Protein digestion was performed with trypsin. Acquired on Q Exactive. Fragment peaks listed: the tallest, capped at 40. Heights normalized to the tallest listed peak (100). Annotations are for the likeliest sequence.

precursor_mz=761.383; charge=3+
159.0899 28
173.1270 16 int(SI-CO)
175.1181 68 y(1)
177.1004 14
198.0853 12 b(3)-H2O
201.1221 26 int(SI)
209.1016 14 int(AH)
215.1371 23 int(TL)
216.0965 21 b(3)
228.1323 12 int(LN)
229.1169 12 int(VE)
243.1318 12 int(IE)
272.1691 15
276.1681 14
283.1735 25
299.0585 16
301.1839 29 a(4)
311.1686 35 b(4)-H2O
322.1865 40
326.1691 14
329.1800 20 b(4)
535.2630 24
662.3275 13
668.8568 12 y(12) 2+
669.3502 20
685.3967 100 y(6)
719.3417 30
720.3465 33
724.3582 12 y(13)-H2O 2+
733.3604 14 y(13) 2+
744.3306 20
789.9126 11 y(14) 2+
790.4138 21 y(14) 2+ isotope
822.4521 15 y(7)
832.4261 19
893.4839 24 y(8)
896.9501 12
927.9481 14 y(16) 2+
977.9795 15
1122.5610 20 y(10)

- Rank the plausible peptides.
  AGSIVEM(+15.99)IETLNDAHPGLKDR
P(correct): 99%

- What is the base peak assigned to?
  m/z 685.3967 = y(6); the last 6 residues (PGLKDR), charge 1+.